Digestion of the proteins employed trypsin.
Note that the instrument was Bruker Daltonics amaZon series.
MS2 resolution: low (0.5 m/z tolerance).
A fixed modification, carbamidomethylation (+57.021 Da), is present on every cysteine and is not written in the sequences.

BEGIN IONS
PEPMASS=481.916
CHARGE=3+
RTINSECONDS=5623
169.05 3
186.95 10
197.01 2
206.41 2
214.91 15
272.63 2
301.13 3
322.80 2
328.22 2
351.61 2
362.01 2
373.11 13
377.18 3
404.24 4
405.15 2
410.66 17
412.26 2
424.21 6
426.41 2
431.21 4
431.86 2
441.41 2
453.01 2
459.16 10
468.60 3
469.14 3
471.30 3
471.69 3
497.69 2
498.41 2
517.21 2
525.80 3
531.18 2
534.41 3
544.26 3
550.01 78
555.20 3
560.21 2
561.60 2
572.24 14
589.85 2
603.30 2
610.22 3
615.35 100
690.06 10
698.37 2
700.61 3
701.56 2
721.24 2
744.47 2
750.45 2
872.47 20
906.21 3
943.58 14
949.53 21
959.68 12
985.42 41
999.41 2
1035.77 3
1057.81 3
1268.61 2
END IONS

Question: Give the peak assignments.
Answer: y6²⁺ = 373.11, y7 +K = 872.47, y8 +I = 985.42, y9²⁺ +L = 550.01, y10²⁺ +M = 615.35, y10³⁺ = 410.66, b2 +DV = 214.91, b4 +ML = 459.16, b5 +I = 572.24, a2 = 186.95, a4 = 431.21, a5 = 544.26

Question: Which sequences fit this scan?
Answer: DVMLIKPDEMPR - 99%

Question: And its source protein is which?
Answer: AMP-dependent synthetase/ligase (dnm_067740, A0A975BSC3), residues 489 to 500.

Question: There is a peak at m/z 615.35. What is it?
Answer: The ion observed at m/z 615.35 is y10²⁺. It represents the last 10 residues (MLIKPDEMPR), charge 2+.

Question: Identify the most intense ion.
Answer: The identity of the m/z 615.35 peak is y10²⁺: the last 10 residues (MLIKPDEMPR), charge 2+.